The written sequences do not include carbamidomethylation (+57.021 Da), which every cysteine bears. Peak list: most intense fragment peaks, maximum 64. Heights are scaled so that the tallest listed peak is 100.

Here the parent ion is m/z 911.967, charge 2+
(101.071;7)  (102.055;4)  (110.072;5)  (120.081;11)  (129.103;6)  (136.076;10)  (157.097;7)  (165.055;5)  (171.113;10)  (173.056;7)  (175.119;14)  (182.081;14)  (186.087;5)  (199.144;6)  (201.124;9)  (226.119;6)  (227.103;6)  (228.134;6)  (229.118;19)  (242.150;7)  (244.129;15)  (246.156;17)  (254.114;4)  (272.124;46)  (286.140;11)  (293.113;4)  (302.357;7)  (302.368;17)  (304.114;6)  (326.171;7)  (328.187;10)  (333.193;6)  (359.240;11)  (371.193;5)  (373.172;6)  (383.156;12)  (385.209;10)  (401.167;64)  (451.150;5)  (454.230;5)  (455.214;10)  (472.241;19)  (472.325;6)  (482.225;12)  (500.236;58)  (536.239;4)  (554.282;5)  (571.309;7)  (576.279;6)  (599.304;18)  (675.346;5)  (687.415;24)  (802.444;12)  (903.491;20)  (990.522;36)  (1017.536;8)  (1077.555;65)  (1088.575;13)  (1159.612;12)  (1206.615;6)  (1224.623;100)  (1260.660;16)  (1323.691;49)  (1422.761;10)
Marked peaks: 101.071 Q immonium, 102.055 E immonium, 120.081 F immonium, 129.103 GV-CO internal, 157.097 GV internal, 173.056 b2, 175.119 y1, 199.144 VV internal, 201.124 VE-CO internal, 229.118 VE internal, 242.150 QL internal, 244.129 a3, 246.156 y2, 254.114 b3-H2O, 272.124 b3, 286.140 GVE internal, 328.187 VEV internal, 359.240 y3, 373.172 a4, 383.156 b4-H2O, 385.209 GVEV internal, 401.167 b4, 472.241 a5, 472.325 y4, 482.225 b5-H2O, 500.236 b5, 571.309 a6, 599.304 b6, 687.415 y6, 802.444 y7, 903.491 y8, 990.522 y9, 1077.555 y10, 1206.615 y11-H2O, 1224.623 y11, 1323.691 y12, 1422.761 y13
Top hit: DGVEVVFSSTDSQLLAR [high, 99%]
Monoisotopic mass: 1821.9109 Da
Protein: Protein translocase subunit SecD (secD, A0A128WSD9)
Protein's organism: Legionella pneumophila
Neutral mass: 1821.919 Da
Stretches of unproven order: D1-G2, S12-Q13
Likely co-fragmented peptide: TSDM[Oxidation]LTAATQLVQDWK (2+), giving 304.114 b3, 333.193 y2, 451.150 b4, 576.279 y4, 675.346 y5, 1017.536 y8, 1088.575 y9, 1159.612 y10, 1260.660 y11

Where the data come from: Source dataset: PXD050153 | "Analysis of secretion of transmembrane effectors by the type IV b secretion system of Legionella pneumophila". Sample from Legionella pneumophila. The digestion used trypsin. The peptide ions were fragmented by HCD; the mass spectrometer was Q Exactive.